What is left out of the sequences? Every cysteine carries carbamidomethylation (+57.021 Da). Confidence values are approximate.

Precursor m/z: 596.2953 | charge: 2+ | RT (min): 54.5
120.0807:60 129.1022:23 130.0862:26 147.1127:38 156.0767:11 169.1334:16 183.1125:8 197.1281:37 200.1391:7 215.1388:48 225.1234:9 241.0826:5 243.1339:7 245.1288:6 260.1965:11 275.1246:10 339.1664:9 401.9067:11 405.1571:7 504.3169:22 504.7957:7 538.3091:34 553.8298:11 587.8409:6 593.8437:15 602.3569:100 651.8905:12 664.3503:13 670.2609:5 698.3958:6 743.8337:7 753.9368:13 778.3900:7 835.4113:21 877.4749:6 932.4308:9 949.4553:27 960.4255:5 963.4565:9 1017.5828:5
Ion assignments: 147.1127 [y1], 260.1965 [y2], 504.3169 [y4], 664.3503 [y5], 778.3900 [y6], 835.4113 [y7], 949.4553 [y8], 243.1339 [b2], 129.1022 [y1-H2O], 130.0862 [y1-NH3], 932.4308 [y8-NH3], 225.1234 [b2-H2O], 339.1664 [b3-H2O], 670.2609 [b6-H2O], 215.1388 [a2], 245.1288 [PF internal], 405.1571 [CPF internal], 120.0807 [Imm-F]
First choice: ELNGNCPFIK
Confidence: firm, 99%
Close rivals: none in contention
Modified residues: only the fixed ones | Formula: C52H82N14O16S | Error: +0.5 ppm | Bond coverage: 7 of 9 | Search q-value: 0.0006 | Residues whose order the peaks leave open: E1-L2, P7-F8

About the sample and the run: The proteins underwent trypsin digestion. The peptide ions were fragmented by HCD; the mass spectrometer was Orbitrap Exploris 480.